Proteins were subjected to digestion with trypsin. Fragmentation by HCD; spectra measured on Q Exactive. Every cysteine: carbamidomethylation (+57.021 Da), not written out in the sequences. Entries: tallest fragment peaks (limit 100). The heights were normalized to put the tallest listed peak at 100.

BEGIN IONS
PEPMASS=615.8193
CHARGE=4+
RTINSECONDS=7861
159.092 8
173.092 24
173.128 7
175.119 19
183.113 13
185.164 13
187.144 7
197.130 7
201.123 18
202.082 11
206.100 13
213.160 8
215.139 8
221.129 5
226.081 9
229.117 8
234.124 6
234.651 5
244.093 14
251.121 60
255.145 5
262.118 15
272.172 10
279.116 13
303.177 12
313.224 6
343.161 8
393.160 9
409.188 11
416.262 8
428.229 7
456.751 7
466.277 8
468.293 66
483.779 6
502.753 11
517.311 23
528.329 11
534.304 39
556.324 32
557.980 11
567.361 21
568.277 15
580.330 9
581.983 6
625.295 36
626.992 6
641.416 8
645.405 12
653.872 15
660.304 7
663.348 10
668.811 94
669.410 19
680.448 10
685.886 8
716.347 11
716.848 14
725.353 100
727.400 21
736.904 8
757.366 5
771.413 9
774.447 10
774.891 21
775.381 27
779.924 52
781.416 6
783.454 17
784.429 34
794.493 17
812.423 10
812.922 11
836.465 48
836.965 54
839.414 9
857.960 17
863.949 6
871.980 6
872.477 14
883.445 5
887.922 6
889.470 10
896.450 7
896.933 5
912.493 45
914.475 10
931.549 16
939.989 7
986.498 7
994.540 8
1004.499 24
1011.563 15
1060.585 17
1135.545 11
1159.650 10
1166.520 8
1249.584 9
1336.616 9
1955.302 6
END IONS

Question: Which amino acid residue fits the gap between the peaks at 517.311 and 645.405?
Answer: Observed 128.094, residue mass 128.095, matched to lysine (K).

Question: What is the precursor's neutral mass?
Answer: It is 2459.248 Da, since (m/z − 1.00728) × 4 gives that value.

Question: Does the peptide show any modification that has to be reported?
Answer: No, none to report.

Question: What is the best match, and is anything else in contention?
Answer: KIAGWINEVLSNMDDEKTIQR
Estimated confidence: 0.99
Could also be: none close

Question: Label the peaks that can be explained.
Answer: {"159.09": "immonium W", "175.12": "y1", "303.18": "y2", "313.22": "b3", "343.16": "NEV internal", "416.26": "y3", "428.23": "IAGW internal", "456.75": "b8^2+", "502.75": "y8^2+", "517.31": "y4", "528.33": "a5", "556.32": "b5", "568.28": "y9^2+", "625.30": "y10^2+", "641.42": "a6", "645.41": "y5", "660.30": "y11-NH3^2+", "668.81": "y11^2+", "669.41": "b6", "716.35": "y12-H2O^2+", "716.85": "y12-NH3^2+", "725.35": "y12^2+", "774.45": "y6", "774.89": "y13^2+", "783.45": "b7", "839.41": "y14^2+", "887.92": "y15-NH3^2+", "889.47": "y7", "912.49": "b8", "986.50": "y8-H2O", "994.54": "b9-NH3", "1004.50": "y8", "1011.56": "b9", "1135.55": "y9", "1249.58": "y10", "1336.62": "y11"}
Further peaks fit a co-eluting peptide: MFNFFVEHNIVPVPR/3 at m/z 615.99, with y2 272.17, b2 279.12, b3 393.16, y4 468.29, y5 567.36, y6 680.45, y7 794.49, y8 931.55, y9 1060.59